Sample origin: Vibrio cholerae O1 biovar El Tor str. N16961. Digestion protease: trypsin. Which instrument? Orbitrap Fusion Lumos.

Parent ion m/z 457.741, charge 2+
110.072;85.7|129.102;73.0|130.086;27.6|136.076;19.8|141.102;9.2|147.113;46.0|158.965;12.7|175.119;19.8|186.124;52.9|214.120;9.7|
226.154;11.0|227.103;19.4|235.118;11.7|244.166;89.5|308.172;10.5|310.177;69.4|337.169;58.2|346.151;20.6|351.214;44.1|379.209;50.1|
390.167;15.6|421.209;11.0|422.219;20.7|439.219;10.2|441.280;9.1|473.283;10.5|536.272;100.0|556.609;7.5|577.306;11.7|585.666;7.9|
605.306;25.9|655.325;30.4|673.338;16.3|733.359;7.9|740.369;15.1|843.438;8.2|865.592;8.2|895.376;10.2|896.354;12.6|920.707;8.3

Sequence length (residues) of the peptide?
A total of 8 residues.

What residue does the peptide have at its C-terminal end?
Lysine, symbol K.

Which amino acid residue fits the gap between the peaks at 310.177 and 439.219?
The gap is 129.042, which matches glutamate (E), residue mass 129.043.

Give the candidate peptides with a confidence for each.
AGIHPEYK, 99%

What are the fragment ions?
110.072  immonium H
129.102  y(1)-18
130.086  y(1)-17
136.076  immonium Y
147.113  y(1)
227.103  internal PE
235.118  internal HP
308.172  internal GIH
310.177  y(2)
337.169  y(5)(2+)
351.214  a(4)
379.209  b(4)
390.167  internal PEY
421.209  y(3)-18
422.219  y(7)(2+)
439.219  y(3)
536.272  y(4)
577.306  a(6)
605.306  b(6)
655.325  y(5)-18
673.338  y(5)
843.438  y(7)

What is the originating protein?
Large ribosomal subunit protein bL31 (rpmE, Q9KNQ2), residues 3 to 10.

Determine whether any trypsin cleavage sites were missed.
There are none.

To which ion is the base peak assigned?
m/z 536.272 = y(4); the last 4 residues (PEYK), charge 1+.